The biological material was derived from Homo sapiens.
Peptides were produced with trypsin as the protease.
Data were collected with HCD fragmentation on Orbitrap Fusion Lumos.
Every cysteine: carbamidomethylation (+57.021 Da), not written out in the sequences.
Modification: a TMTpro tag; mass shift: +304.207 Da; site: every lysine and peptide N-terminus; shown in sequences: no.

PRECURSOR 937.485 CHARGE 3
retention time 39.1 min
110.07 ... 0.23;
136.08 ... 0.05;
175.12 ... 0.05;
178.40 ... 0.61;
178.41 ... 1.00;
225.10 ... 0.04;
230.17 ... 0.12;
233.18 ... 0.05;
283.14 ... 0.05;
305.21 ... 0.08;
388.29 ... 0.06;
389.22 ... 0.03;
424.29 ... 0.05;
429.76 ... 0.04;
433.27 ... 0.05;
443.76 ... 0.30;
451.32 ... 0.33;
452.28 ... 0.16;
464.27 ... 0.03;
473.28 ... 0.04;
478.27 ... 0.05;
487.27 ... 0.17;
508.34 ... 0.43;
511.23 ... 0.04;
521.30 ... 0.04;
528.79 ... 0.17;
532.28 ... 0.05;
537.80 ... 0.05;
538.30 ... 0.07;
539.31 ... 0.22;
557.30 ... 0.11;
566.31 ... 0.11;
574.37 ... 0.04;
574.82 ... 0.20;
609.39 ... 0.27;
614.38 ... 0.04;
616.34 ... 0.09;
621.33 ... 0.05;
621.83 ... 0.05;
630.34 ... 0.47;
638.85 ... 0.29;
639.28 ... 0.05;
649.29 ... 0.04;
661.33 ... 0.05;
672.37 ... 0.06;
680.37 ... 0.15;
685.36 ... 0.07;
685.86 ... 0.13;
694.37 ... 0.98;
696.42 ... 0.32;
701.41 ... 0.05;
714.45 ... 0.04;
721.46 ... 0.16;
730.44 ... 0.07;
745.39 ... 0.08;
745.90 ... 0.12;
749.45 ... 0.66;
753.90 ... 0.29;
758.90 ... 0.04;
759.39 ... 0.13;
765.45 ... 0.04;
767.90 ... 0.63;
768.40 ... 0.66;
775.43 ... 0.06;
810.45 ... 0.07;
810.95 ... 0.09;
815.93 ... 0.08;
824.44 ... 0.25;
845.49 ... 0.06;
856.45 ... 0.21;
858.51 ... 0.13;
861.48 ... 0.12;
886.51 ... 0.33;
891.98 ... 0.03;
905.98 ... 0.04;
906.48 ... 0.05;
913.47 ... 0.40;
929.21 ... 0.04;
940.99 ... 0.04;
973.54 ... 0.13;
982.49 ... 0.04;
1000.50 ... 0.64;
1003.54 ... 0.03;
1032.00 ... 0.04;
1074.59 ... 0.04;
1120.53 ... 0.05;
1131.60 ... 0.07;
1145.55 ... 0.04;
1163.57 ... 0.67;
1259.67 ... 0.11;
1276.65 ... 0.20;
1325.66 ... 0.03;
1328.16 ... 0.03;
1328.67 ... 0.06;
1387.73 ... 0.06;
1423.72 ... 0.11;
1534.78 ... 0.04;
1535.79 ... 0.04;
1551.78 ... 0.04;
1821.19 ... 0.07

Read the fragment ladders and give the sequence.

The precursor at m/z 937.485 with charge 3+ has a neutral mass of 2809.433 Da.

Stepping through the y ions from the C-terminus, beginning from water plus a proton (19.018):
y1 451.32: +432.30 = K(+304.21)
y2 508.34: +57.02 = G
y3 609.39: +101.05 = T
y4 696.42: +87.03 = S
y5 856.45: +160.03 = C(+57.02)
y6 913.47: +57.02 = G
y7 1000.50: +87.03 = S
y8 1163.57: +163.07 = Y
y9 1276.65: +113.08 = L/I
y10 1423.72: +147.07 = F
y11 1551.78: +128.06 = Q
From the last y ion to the intact peptide (MH+): 1258.66 = unidentified residues

b series (read from the N-terminus; start 1.007, a proton):
b1 452.28: +451.27 = F with the terminal +304.21
b2 539.31: +87.03 = S
b4 749.45: +210.14 = a gap that could be L/I + P
b5 886.51: +137.06 = H
b6 973.54: +87.03 = S
b7 1074.59: +101.05 = T
b8 1131.60: +57.01 = G
b9 1259.67: +128.07 = Q
b10 1387.73: +128.06 = Q

Sequence with mass gaps: FS[gap 210.14]HSTGQQFLYSGCSTGK. Read L as L or I.

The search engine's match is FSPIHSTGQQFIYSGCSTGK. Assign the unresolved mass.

- PI: calculated 210.137, observed 210.14
The whole peptide comes to 2809.435 Da, against 2809.433 measured.

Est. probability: 99%
Assigned peaks: {"451.32": "y1", "508.34": "y2", "609.39": "y3", "696.42": "y4", "856.45": "y5", "913.47": "y6", "1000.50": "y7", "1163.57": "y8", "1276.65": "y9", "1423.72": "y10", "1551.78": "y11", "452.28": "b1", "539.31": "b2", "749.45": "b4", "886.51": "b5", "443.76": "b5^2", "973.54": "b6", "487.27": "b6^2", "1074.59": "b7", "537.80": "b7^2", "1131.60": "b8", "566.31": "b8^2", "1259.67": "b9", "630.34": "b9^2", "1387.73": "b10", "694.37": "b10^2", "767.90": "b11^2", "824.44": "b12^2", "905.98": "b13^2", "982.49": "y7-H2O", "1145.55": "y8-H2O", "521.30": "b2-H2O", "478.27": "b6-H2O^2", "528.79": "b7-H2O^2", "557.30": "b8-H2O^2", "621.33": "b9-H2O^2", "685.36": "b10-H2O^2", "685.86": "b10-NH3^2", "758.90": "b11-H2O^2", "759.39": "b11-NH3^2", "815.93": "b12-NH3^2", "940.99": "b14-NH3^2", "424.29": "a1", "721.46": "a4", "858.51": "a5", "225.10": "int. HS", "389.22": "int. QFI", "110.07": "imm(H)", "136.08": "imm(Y)", "305.21": "cleaved tag", "538.30": "b7^2 iso1", "621.83": "b9-H2O^2 iso1", "768.40": "b11^2 iso1", "906.48": "b13^2 iso1"}
Likely interfering peptide: INNEIDQLM[Oxidation]NQM[Oxidation]QQIETQQR [z=3] - y1 175.12, y4 532.28, y5 661.33, b4 775.43, b6 1003.54